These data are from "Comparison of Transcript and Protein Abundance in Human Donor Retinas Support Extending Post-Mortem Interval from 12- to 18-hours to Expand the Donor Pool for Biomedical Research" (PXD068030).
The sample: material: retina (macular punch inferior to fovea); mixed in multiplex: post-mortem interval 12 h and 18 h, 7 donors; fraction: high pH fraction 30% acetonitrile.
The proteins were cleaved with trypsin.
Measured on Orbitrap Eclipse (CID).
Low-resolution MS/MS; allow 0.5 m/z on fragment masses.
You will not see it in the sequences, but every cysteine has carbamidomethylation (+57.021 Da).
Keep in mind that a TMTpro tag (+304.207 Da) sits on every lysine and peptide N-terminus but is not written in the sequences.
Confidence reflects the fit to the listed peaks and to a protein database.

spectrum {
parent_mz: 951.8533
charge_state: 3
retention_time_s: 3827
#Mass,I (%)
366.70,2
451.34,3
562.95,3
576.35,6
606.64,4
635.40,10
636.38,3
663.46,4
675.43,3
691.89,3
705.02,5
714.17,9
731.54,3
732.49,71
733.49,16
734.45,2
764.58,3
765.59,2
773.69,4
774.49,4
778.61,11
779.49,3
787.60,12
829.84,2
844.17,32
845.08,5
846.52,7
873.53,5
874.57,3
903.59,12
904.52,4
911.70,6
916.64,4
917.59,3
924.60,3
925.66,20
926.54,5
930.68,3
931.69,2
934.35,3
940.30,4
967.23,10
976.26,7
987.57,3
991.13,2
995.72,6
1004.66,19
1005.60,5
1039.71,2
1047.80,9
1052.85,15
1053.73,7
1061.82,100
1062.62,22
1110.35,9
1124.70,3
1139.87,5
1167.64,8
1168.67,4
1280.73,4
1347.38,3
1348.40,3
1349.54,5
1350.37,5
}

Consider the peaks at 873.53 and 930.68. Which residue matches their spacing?
It works out to 57.15, which fits glycine (G) (residue mass 57.02).

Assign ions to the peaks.
451.34 -> y1, 635.40 -> y3, 732.49 -> y4, 846.52 -> y5, 903.59 -> y6, 1167.64 -> y8, 1280.73 -> y9, 991.13 -> y16++, 1139.87 -> y19++, 576.35 -> b3, 675.43 -> b4, 774.49 -> b5, 873.53 -> b6, 930.68 -> b7, 1124.70 -> b9, 663.46 -> b11++, 714.17 -> b12++, 787.60 -> b13++, 844.17 -> b14++, 925.66 -> b15++, 976.26 -> b16++, 1061.82 -> b18++, 1110.35 -> b19++, 778.61 -> b13-H2O++, 967.23 -> b16-H2O++, 1052.85 -> b18-H2O++, 1004.66 -> y7 or b17++, 636.38 -> y3 13C, 733.49 -> y4 13C, 874.57 -> b6 13C, 904.52 -> y6 13C, 1168.67 -> y8 13C

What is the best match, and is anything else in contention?
GVDVVVGGHSNTFLYTGNPPSK (99%)